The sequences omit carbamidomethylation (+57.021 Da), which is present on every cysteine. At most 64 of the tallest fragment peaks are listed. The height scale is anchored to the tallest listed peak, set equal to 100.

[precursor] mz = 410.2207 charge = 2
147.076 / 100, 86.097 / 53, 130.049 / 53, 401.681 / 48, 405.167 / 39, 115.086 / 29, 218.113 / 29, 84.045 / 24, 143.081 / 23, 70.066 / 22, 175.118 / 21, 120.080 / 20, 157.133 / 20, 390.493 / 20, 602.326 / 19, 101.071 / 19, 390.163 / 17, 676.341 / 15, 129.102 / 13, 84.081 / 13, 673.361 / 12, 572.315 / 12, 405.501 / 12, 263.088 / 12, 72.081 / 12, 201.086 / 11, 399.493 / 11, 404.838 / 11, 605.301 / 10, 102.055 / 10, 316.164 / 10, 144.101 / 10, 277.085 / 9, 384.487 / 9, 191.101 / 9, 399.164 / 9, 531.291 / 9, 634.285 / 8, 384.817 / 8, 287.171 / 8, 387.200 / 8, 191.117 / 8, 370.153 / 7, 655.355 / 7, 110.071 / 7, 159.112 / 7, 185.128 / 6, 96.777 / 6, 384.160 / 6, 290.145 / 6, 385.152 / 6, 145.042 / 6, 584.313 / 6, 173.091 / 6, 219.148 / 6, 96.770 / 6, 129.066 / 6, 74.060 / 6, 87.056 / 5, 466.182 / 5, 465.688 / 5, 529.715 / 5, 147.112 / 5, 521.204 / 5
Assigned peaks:
70.066 imm(P)
74.060 imm(T)
84.045 imm(Q-NH3)
84.081 imm(K-NH3)
101.071 imm(Q)
120.080 imm(F)
129.066 y1-H2O
130.049 y1-NH3
147.076 y1
201.086 y2-NH3
218.113 y2
287.171 b3
316.164 int PFA
387.200 int PFAA
531.291 b5
584.313 b6-H2O
602.326 b6
655.355 b7-H2O
673.361 b7
First choice: KGTPFAAQ
Match probability: 95%
Alternatives: -
Mods: none; Molecular formula: C37H58N10O11; Error: -2.2 ppm; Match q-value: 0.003; Observed mass: 818.427 Da; Peptide ends: one end was not made by the enzyme

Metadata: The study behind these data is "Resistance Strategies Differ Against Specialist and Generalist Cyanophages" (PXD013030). Peptides were produced with trypsin as the protease. Acquisition details: instrument Q Exactive, fragmentation HCD.